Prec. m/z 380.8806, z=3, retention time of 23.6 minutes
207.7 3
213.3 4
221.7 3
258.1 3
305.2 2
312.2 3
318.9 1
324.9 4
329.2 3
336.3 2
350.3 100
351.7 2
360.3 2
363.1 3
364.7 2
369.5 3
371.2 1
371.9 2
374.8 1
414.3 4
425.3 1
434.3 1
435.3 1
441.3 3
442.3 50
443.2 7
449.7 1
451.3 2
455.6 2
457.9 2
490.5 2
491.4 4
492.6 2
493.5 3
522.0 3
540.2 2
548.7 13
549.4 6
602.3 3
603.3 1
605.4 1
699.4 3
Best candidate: (+304.21)-HPC(+57.02)LGPR
Est. probability: 0.80
Next best: something unlisted (confidence 0.20)
Neutral mass: 1139.620 Da
What each peak is: 350.3: y_6^2+ or b_3^2+, 442.3: y_4 or b_1, 414.3: a_1, 602.3: y_5, 312.2: y_3-17, 329.2: y_3, 603.3: y_5 iso1

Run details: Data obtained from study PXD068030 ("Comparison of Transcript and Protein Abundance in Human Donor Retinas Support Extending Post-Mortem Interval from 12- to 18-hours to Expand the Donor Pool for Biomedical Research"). Source species: Homo sapiens. Conditions of this sample: material: retina (macular punch inferior to fovea); mixed in multiplex: post-mortem interval 12 h and 18 h, 7 donors; fraction: high pH fraction 21% acetonitrile. The proteins were cleaved with trypsin. Instrument: Orbitrap Eclipse, CID. The fragment scans are low resolution (about ±0.5 m/z).